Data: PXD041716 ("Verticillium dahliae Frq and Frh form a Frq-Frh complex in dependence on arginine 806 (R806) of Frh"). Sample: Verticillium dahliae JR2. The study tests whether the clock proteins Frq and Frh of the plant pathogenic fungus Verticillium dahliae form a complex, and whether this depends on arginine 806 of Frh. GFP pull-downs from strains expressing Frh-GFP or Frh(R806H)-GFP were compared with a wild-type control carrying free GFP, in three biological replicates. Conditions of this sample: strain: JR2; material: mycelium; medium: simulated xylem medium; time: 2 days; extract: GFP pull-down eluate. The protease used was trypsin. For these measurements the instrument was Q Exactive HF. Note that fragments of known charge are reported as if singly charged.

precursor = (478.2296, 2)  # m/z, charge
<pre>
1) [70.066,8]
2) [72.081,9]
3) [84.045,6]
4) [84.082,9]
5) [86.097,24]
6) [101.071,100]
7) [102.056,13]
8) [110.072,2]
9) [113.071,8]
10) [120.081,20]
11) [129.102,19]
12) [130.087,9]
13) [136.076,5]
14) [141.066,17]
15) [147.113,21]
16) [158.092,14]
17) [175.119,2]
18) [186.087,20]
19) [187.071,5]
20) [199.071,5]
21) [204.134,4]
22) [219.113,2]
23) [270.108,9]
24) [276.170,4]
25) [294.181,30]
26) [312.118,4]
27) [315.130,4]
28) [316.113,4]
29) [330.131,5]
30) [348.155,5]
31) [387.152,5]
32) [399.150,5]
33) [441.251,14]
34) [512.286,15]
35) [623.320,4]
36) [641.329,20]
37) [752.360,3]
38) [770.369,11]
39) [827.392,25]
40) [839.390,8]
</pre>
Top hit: [+57.0215]-AGEEAFFK - 85%
Elemental formula: C44H62N10O14
Error: -0.1 ppm
Explained intensity: 79%
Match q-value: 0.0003
Protein match: 60S ribosomal protein L6 (BJF96_g4829, A0A2J8C4L0)
Organism: Verticillium dahliae
Observed mass: 954.445 Da
Residues whose order the peaks leave open: none
Assignments:
- imm E-H2O, 84.05
- imm K-NH3, 84.08
- a1+, 101.07
- imm E, 102.06
- imm F, 120.08
- y1-H2O+, 129.10
- y1-NH3+, 130.09
- y1+, 147.11
- a2+, 158.09
- b2+, 186.09
- int GE, 187.07
- int AF, 219.11
- y2-H2O+, 276.17
- y2+, 294.18
- int EEA-H2O, 312.12
- b3+, 315.13
- int GEE, 316.11
- int EEA, 330.13
- int EAF, 348.16
- int GEEA, 387.15
- y3+, 441.25
- y4+, 512.29
- y5-H2O+, 623.32
- y5+, 641.33
- y6-H2O+, 752.36
- y6+, 770.37
- y7+, 827.39